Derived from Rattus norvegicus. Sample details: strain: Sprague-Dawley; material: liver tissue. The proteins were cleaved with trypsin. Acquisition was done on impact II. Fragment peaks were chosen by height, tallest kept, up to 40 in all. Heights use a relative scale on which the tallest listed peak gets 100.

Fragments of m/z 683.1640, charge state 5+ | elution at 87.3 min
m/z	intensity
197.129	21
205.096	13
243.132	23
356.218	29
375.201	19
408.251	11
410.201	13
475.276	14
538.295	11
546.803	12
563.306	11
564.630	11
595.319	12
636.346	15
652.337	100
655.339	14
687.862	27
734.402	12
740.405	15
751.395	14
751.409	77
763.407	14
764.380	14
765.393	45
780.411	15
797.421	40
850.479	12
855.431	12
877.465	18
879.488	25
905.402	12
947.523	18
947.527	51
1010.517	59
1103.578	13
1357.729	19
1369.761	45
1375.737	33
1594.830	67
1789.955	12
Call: KRPIHLSFDVDGLDPVFTPATGTPVVGGLSYR (confidence 90%)
Modified residues: none | Matched intensity: 45% | Bond coverage: 10 of 31 | Protein's organism: Rattus norvegicus | Precursor neutral mass: 3410.784 Da | Stretches of unproven order: K1-D14, P15-V16, F17-T18, P19-A20, T21-T23, L29-R32
Annotation:
197.129 → PV internal
408.251 → b7-NH3 2+
538.295 → y4
595.319 → y5
652.337 → y6
687.862 → y14 2+
751.409 → y7
797.421 → b14 2+
850.479 → y8
947.527 → y9
1010.517 → b18-H2O 2+
1103.578 → b20 2+
1789.955 → b16